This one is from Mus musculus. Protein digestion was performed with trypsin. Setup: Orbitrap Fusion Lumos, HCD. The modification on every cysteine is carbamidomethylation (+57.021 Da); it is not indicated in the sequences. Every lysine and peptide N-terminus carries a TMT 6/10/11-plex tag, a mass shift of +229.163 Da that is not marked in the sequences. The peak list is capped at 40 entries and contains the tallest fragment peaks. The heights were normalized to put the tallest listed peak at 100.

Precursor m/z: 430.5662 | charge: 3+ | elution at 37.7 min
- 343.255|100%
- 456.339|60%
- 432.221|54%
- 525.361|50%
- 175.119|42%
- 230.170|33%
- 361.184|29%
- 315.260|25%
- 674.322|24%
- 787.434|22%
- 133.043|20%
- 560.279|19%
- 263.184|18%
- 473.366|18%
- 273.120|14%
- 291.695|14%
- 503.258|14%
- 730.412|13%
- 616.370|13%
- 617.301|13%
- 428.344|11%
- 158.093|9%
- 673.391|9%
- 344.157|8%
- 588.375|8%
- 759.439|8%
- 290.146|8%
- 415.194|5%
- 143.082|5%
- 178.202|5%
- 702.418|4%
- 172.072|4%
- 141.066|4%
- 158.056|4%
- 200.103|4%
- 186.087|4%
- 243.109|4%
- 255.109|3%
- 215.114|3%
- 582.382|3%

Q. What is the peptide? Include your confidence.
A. LLCGGGAAADR (0.99)

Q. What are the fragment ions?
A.
C(cam) immonium 133.043
int. AA 143.082
y1-NH3 158.093
int. GGG 172.072
y1 175.119
int. GGA 186.087
int. GAA 200.103
whole tag 230.170
int. GGGA 243.109
y2-NH3 273.120
y2 290.146
a1 315.260
b1 343.255
y3-NH3 344.157
y3 361.184
y4-NH3 415.194
a2 428.344
y4 432.221
b2 456.339
y5 503.258
y6 560.279
a3 588.375
b3 616.370
y7 617.301
b4 673.391
y8 674.322
a5 702.418
b5 730.412
a6 759.439
b6 787.434

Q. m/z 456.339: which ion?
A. The peak at m/z 456.339 is b2: the first 2 residues (LL), charge 1+.

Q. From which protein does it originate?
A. Aldehyde dehydrogenase, mitochondrial (Aldh2, P47738), residues 386 to 396.